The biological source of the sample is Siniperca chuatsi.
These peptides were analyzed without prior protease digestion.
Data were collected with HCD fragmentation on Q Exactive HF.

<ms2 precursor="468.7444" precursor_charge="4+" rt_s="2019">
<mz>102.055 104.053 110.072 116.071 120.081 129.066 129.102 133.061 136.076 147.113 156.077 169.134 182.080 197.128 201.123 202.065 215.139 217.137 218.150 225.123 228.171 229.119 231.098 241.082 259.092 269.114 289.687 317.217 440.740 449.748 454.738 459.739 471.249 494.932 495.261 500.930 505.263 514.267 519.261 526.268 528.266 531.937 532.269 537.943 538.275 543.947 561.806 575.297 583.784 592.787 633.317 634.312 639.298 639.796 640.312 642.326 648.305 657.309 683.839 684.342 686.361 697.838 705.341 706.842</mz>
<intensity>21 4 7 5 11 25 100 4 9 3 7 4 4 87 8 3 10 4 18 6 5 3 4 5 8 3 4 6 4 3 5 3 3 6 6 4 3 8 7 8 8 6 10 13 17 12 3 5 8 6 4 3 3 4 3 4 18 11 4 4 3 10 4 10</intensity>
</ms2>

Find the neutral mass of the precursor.
Result 1870.948 Da; calc: (m/z − 1.00728) × 4.

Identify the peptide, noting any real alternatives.
EEFKRHVEEEVKAKN
Assignment confidence: strong, 90%

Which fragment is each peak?
102.055 is a1; 110.072 is Imm-H; 120.081 is Imm-F; 133.061 is y1; 231.098 is a2; 241.082 is b2-H2O; 259.092 is b2; 454.738 is b7-H2O++; 514.267 is b12+++; 519.261 is b8-H2O++; 528.266 is b8++; 537.943 is b13+++; 538.275 is b13+++ isotope; 583.784 is b9-H2O++; 592.787 is b9++; 648.305 is b10-H2O++; 657.309 is b10++; 697.838 is b11-H2O++; 706.842 is b11++

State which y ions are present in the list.
y1.

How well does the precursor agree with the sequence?
Compared with the calculated m/z (468.7457), the error amounts to -2.8 ppm.

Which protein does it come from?
Fast skeletal muscle myosin heavy chain isoform 2 (G0YU49), residues 1316 to 1330 (other genes whose proteins hold it: 3).